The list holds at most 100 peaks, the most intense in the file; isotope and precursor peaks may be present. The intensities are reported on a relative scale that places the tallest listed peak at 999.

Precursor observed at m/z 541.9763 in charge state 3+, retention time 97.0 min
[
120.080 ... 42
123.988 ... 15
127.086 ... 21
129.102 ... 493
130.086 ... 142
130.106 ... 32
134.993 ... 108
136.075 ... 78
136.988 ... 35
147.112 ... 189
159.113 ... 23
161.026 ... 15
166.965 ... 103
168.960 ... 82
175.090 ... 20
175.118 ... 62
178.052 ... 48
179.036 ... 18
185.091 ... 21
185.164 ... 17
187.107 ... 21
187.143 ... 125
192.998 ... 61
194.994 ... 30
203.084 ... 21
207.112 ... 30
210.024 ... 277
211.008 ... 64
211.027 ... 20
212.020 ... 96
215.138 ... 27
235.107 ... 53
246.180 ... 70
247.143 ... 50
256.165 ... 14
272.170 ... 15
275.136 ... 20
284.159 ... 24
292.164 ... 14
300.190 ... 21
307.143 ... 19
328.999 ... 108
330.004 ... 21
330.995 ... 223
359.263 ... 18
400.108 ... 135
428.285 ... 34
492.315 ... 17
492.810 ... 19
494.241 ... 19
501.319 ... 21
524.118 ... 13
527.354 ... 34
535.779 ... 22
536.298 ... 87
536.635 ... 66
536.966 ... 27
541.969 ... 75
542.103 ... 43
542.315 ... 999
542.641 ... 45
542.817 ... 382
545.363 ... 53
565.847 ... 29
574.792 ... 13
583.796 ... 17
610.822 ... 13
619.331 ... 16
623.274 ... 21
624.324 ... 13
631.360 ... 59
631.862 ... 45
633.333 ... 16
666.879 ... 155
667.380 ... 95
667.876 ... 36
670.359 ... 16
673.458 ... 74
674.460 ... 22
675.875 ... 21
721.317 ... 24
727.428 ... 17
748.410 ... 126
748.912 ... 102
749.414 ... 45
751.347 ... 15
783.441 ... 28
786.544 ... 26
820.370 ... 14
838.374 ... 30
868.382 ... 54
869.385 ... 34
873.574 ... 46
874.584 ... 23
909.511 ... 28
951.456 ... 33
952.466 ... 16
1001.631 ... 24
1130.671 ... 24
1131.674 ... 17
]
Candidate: KYAMEQSIKSVLVK, very strong, 99%
Mods: none
Calculated mass: 1622.9066 Da
Intensity explained: 39%
Bond coverage: 13 of 13
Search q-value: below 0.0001
Fragment annotation: y1-H2O+ (129.102), y1-NH3+ (130.086), y1-H2O+ 13C (130.106), imm. Y (136.075), y1+ (147.112), y2+ (246.180), b2-NH3+ (275.136), b2+ (292.164), SVL internal (300.190), y3+ (359.263), y8-H2O++ (428.285), y9-H2O++ (492.315), y9-NH3++ (492.810), b4+ (494.241), y9++ (501.319), y5-H2O+ (527.354), precursor-NH3+++ (536.298), precursor-NH3+++ 13C (536.635), precursor-NH3+++ 13C2 (536.966), y5+ (545.363), b10-H2O++ (574.792), b10++ (583.796), b11-H2O++ (624.324), y11++ (631.360), y11++ 13C (631.862), b11++ (633.333), y12++ (666.879), y12++ 13C (667.380), y12++ 13C2 (667.876), y6+ (673.458), y6+ 13C (674.460), y13++ (748.410), y13++ 13C (748.912), y13++ 13C2 (749.414), b6+ (751.347), y7+ (786.544), b7-H2O+ (820.370), b7+ (838.374), y8+ (873.574), y8+ 13C (874.584), b8+ (951.456), b8+ 13C (952.466), y9+ (1001.631), y10+ (1130.671), y10+ 13C (1131.674)

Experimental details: The study covers Homo sapiens and Mus musculus. Digest: trypsin. Data were collected on Q Exactive.